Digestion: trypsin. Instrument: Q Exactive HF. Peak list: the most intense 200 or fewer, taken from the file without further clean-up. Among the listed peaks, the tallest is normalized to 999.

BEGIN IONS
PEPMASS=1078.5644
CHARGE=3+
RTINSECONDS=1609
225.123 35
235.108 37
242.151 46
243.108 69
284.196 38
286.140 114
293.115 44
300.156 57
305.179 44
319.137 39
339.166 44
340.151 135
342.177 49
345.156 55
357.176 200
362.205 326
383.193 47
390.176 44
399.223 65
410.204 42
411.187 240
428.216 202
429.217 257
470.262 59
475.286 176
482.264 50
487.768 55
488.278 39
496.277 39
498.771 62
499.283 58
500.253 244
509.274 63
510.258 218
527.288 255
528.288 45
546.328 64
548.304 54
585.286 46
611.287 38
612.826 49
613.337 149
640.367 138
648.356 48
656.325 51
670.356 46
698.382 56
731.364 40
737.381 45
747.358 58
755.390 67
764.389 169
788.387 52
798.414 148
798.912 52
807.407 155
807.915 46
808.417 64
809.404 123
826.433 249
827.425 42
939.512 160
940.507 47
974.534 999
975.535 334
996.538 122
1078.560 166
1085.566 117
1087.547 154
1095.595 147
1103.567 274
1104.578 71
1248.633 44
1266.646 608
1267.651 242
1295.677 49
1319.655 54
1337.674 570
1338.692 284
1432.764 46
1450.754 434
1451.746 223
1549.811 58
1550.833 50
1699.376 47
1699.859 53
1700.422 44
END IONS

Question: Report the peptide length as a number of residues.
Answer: Peptide length = 31 residues.

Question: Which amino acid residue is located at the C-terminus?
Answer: K, lysine.

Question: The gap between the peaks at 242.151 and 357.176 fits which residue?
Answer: The gap comes to 115.025. The residue that fits is aspartate (D), residue mass 115.027.

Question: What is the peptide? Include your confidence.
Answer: {"QIDAVIDALGVEAFNGAVIAYEPIW[+31.9898]AIGTGK": "90%"}

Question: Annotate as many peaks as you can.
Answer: b2-NH3 (225.123), internal AY (235.108), b2 (242.151), internal NGA (243.108), internal AVI (284.196), internal DAV (286.140), internal YE (293.115), internal IDA (300.156), y3 (305.179), internal FNG (319.137), b3-H2O (339.166), b3-NH3 (340.151), internal NGAV (342.177), b3 (357.176), y4 (362.205), internal AFNG (390.176), internal IDAV (399.223), b4-H2O (410.204), b4-NH3 (411.187), b4 (428.216), y5 (475.286), y9++ (487.768), a5 (499.283), internal PIW[+31.9898]A (500.253), b5-H2O (509.274), b5-NH3 (510.258), b5 (527.288), b5 isotope (528.288), y6 (546.328), internal PIW[+31.9898]AI (613.337), b6 (640.367), internal PIW[+31.9898]AIG (670.356), b7-H2O (737.381), y7-NH3 (747.358), b7 (755.390), y7 (764.389), b8-NH3 (809.404), b8 (826.433), b9 (939.512), b9 isotope (940.507), y9 (974.534), y9 isotope (975.535), b10 (996.538), precursor+++ (1078.560), y10-H2O (1085.566), b11 (1095.595), y10 (1103.567), y10 isotope (1104.578), y11-H2O (1248.633), y11 (1266.646), y11 isotope (1267.651), b13 (1295.677), y12-H2O (1319.655), y12 (1337.674), y13-H2O (1432.764), y13 (1450.754), y13 isotope (1451.746), y14 (1549.811)

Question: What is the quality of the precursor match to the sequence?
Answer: The computed m/z is 1078.5625; the error is therefore +1.8 ppm.

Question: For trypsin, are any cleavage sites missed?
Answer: It has none.

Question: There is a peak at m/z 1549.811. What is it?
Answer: Ion: y14. m/z: 1549.811. Corresponds to the last 14 residues (VIAYEPIWAIGTGK), charge 1+.